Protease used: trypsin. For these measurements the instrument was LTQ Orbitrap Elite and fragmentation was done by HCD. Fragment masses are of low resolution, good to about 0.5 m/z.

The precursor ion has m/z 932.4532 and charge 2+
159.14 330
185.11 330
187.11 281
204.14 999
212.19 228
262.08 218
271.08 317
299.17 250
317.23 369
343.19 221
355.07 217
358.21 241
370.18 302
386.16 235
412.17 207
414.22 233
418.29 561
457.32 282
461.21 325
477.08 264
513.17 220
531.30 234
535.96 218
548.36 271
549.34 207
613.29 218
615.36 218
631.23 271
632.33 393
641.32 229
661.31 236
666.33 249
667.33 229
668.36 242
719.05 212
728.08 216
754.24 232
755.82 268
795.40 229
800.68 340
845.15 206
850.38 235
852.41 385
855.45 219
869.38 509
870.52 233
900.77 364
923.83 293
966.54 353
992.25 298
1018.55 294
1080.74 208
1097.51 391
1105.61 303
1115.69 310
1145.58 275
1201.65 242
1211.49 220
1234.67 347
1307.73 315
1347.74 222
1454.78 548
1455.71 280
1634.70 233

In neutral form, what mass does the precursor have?
M = (m/z − 1.00728) × 2 = 1862.892 Da.

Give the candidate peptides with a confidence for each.
ALNAM(ox)LESVEEALTGGDK
Confidence in the match: 98%
Alternative assignments: n/a

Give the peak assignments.
185.11 b2, 262.08 y2, 271.08 a3, 299.17 b3, 358.21 y4-H2O, 370.18 b4, 477.08 y5, 613.29 b6-NH3, 661.31 y7, 923.83 precursor-H2O^2, 1018.55 y10, 1105.61 y11, 1234.67 y12, 1347.74 y13

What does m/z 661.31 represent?
The identity of the m/z 661.31 peak is y7: the last 7 residues (ALTGGDK), charge 1+.